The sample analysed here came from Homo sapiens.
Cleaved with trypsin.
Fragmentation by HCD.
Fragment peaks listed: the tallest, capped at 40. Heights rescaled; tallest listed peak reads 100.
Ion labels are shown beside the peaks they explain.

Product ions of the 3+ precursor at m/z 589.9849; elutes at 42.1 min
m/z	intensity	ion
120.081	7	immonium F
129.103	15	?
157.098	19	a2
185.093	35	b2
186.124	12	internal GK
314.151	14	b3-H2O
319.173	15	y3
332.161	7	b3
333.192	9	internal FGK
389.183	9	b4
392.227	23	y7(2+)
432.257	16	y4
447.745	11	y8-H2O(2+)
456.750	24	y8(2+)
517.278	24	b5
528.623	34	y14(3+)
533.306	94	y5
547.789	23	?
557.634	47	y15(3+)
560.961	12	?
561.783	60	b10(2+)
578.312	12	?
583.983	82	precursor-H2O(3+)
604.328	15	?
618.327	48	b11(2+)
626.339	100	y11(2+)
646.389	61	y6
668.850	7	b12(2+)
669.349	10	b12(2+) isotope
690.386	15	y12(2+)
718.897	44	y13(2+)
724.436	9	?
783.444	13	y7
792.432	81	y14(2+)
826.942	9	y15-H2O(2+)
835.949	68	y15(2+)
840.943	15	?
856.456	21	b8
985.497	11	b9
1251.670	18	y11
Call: PSFGKPLEEHLTISGR (prob. 99%)
Modified residues: none
Elemental formula: C79H126N22O24
Monoisotopic mass: 1766.9315 Da
Cleavages seen: 11 of 15
Source protein: Rho GTPase-activating protein 44 (ARHGAP44, Q17R89)
Position in protein: 251-266
Order not shown by the fragments: P6-E8, S14-R16